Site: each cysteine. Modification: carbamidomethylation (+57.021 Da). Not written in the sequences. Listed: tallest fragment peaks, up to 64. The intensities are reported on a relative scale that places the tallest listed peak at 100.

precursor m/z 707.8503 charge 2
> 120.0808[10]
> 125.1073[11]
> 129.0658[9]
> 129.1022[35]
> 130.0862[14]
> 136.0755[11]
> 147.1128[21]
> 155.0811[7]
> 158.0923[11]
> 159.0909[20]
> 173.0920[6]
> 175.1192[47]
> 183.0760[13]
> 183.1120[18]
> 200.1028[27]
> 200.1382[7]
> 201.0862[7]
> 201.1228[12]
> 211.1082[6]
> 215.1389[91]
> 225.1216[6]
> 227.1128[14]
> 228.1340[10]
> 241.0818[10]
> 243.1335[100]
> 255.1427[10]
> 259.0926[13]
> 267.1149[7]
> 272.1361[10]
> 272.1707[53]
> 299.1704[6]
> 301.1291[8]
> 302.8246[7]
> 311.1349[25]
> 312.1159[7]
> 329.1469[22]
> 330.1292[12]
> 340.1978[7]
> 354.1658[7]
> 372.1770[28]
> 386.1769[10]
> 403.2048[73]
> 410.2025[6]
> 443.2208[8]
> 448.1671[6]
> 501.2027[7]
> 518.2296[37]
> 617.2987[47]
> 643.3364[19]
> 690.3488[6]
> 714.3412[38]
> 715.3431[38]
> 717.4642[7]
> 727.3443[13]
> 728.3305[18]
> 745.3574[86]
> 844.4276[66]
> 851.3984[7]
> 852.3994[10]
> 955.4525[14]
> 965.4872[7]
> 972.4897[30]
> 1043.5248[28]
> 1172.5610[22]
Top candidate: LEEAQVQVDNNR
Conf.: high, 99%
Error: +0.9 ppm | Bond coverage: 9 of 11 | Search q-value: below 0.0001 | Measured neutral mass: 1413.686 Da | Order not fixed by the main ion series: L1-E2
Ions assigned: 158.0923: y1-NH3, 173.0920: EA-CO internal, 175.1192: y1, 183.0760: EA-H2O internal, 200.1028: AQ internal, 200.1382: QV-CO internal, 201.0862: EA internal, 215.1389: a2, 225.1216: b2-H2O, 228.1340: QV internal, 241.0818: EE-H2O internal, 243.1335: b2, 259.0926: EE internal, 272.1361: y2-NH3, 299.1704: AQV internal, 311.1349: EAQ-H2O internal, 329.1469: EAQ internal, 330.1292: EEA internal, 354.1658: b3-H2O, 372.1770: b3, 386.1769: y3-NH3, 403.2048: y3, 501.2027: y4-NH3, 518.2296: y4, 617.2987: y5, 727.3443: y6-H2O, 728.3305: y6-NH3, 745.3574: y6, 844.4276: y7, 955.4525: y8-NH3, 972.4897: y8, 1043.5248: y9, 1172.5610: y10

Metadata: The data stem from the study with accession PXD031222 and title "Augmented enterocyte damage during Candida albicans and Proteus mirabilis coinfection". Organisms in this study: Candida albicans and Proteus mirabilis HI4320. The study asks why coinfection of enterocytes with Candida albicans and Proteus mirabilis causes more host cell damage than either microbe alone. For proteomics, P. mirabilis was grown in plain cell culture medium (KBM) or in Candida-conditioned KBM (CCM) for 5 h. Bacterial pellets (proteome) and supernatants (secretome) were analysed to compare hemolysin HpmA abundance. Sample details: strain: HI4320; medium: KBM cell culture medium; treatment: none (unconditioned medium); time: 5 h. Proteolysis: trypsin. What were the spectra measured on? Q Exactive HF.